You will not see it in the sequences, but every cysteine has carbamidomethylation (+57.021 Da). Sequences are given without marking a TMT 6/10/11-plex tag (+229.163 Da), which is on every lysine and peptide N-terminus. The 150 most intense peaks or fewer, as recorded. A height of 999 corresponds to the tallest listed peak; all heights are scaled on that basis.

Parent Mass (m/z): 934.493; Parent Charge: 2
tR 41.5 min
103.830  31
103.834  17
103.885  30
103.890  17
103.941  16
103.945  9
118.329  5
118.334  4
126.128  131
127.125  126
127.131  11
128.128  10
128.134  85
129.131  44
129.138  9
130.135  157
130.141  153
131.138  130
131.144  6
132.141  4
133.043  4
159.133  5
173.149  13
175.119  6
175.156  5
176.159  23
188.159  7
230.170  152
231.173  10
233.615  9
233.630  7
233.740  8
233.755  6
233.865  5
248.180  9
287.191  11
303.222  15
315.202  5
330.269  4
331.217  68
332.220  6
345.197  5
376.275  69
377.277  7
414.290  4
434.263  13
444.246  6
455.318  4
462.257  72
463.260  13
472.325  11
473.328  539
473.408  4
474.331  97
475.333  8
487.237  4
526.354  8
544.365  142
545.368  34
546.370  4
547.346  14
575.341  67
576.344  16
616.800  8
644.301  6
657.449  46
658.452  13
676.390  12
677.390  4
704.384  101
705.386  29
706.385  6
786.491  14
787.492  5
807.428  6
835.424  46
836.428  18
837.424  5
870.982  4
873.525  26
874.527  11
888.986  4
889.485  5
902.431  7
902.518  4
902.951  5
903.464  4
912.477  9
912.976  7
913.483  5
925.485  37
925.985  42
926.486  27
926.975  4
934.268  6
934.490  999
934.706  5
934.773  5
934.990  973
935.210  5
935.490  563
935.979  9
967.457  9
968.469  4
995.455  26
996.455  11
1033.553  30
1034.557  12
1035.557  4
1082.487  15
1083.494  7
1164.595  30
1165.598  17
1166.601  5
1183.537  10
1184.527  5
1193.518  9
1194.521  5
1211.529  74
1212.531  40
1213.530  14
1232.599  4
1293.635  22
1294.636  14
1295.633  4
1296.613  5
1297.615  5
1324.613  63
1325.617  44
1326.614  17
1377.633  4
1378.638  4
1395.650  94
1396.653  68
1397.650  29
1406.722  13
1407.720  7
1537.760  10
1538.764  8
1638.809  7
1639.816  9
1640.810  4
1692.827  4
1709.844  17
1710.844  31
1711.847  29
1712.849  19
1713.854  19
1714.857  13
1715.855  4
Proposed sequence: TMLEMCSEIAPK
Chance of being right: 99%
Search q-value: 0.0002
Source protein: cytochrome-c3 hydrogenase (DQK91_07030, A0A6P1ZIM3)
Location: 141-152
Order not shown by the fragments: none
Assignments: reporter (126.13) | reporter (127.13) | reporter (127.13) | reporter (128.13) | reporter (128.13) | reporter (129.13) | reporter (129.14) | reporter (130.14) | reporter (130.14) | reporter (131.14) | reporter (131.14) | reporter iso1 (132.14) | immonium C(cam) (133.04) | cleaved tag (230.17) | cleaved tag iso1 (231.17) | a_1 (303.22) | b_1 (331.22) | b_1 iso1 (332.22) | y_1 (376.28) | y_1 iso1 (377.28) | a_2 (434.26) | b_2-H2O (444.25) | y_2-H2O (455.32) | b_2 (462.26) | b_2 iso1 (463.26) | y_2 (473.33) | y_2 iso1 (474.33) | y_2 iso2 (475.33) | y_3-H2O (526.35) | y_3 (544.37) | y_3 iso1 (545.37) | y_3 iso2 (546.37) | a_3 (547.35) | b_3 (575.34) | b_3 iso1 (576.34) | y_4 (657.45) | y_4 iso1 (658.45) | a_4 (676.39) | a_4 iso1 (677.39) | b_4 (704.38) | b_4 iso1 (705.39) | b_4 iso2 (706.39) | y_5 (786.49) | y_5 iso1 (787.49) | a_5 (807.43) | b_5 (835.42) | b_5 iso1 (836.43) | b_5 iso2 (837.42) | y_6 (873.53) | y_6 iso1 (874.53) | precursor-H2O++ (925.49) | precursor-H2O++ iso1 (925.99) | precursor-H2O++ iso2 (926.49) | precursor++ (934.49) | precursor++ iso1 (934.99) | precursor++ iso2 (935.49) | a_6 (967.46) | a_6 iso1 (968.47) | b_6 (995.46) | b_6 iso1 (996.46) | y_7 (1033.55) | y_7 iso1 (1034.56) | y_7 iso2 (1035.56) | b_7 (1082.49) | b_7 iso1 (1083.49) | y_8 (1164.60) | y_8 iso1 (1165.60) | y_8 iso2 (1166.60) | a_8 (1183.54) | b_8-H2O (1193.52) | b_8-H2O iso1 (1194.52) | b_8 (1211.53) | b_8 iso1 (1212.53) | b_8 iso2 (1213.53) | y_9 (1293.64) | y_9 iso1 (1294.64) | y_9 iso2 (1295.63) | a_9 (1296.61) | a_9 iso1 (1297.62) | b_9 (1324.61) | b_9 iso1 (1325.62) | b_9 iso2 (1326.61) | b_10-H2O (1377.63) | b_10-H2O iso1 (1378.64) | b_10 (1395.65) | b_10 iso1 (1396.65) | b_10 iso2 (1397.65) | y_10 (1406.72) | y_10 iso1 (1407.72) | y_11 (1537.76) | y_11 iso1 (1538.76)

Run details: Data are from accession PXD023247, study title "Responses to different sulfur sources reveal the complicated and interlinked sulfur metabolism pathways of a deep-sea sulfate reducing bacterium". The sample was taken from Oceanidesulfovibrio marinus. Conditions of this sample: run type: fraction series; strain: CS1; material: cells. Enzymatic digestion was performed using trypsin. Fragment spectra were generated by HCD and measured on Q Exactive Plus.